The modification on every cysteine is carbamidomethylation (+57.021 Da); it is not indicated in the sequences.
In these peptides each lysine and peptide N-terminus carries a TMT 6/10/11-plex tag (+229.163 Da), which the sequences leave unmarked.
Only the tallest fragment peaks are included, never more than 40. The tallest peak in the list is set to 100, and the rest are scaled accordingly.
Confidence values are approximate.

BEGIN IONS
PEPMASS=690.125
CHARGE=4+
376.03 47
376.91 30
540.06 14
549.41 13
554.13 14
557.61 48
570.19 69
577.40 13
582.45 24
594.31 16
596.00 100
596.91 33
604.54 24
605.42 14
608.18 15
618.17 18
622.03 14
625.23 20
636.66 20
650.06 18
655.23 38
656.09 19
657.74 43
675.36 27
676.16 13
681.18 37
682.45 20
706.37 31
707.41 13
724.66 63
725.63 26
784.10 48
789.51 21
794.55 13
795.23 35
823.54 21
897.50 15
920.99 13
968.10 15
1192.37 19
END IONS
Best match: not identified

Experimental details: Species of origin: Homo sapiens. The peptides were measured on Orbitrap Fusion. Low-resolution MS/MS; allow 0.5 m/z on fragment masses.